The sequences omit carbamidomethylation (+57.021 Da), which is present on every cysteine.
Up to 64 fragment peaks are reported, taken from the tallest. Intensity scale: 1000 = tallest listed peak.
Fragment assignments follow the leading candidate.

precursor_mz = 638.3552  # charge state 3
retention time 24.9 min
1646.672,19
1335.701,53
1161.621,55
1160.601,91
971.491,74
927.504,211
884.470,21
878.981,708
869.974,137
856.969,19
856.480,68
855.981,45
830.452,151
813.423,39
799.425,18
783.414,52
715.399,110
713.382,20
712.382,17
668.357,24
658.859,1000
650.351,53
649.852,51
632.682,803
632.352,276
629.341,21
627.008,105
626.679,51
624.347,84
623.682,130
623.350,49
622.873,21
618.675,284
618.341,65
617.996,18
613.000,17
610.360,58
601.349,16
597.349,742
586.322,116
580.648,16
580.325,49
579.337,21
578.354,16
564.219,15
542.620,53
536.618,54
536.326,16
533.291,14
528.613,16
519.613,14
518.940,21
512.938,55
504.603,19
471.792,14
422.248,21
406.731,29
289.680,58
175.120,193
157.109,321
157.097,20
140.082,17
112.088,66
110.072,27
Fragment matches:
110.072: H immonium
112.088: R-NH3 immonium
157.109: y1-H2O
175.120: y1
289.680: b5^2
406.731: b8-NH3^2
422.248: b4
471.792: b9^2
578.354: b5
579.337: y5-H2O
580.325: y5-NH3
586.322: y17^3
597.349: y5
601.349: b12^2
632.352: prec-H2O^3
632.682: prec-NH3^3
649.852: b13-H2O^2
650.351: b13-NH3^2
658.859: b13^2
668.357: y13^2
712.382: y6
715.399: b7-NH3
783.414: y7
813.423: b16^2
830.452: y16^2
869.974: b17^2
878.981: y17^2
884.470: y8
971.491: y9
1335.701: y13
Ranking:
- RPPARPGPLSTAN(+0.98)HTALR (confidence 0.99)
Chemical formula: C82H137N29O24 | Calculated mass: 1912.0391 Da | Cleavages seen: 11 of 17 | From protein: Beta-1,4-galactosyltransferase 3 (B4GALT3, O60512)

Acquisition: The sample is from Homo sapiens. The proteins had been digested by trypsin. Fragmentation type: HCD.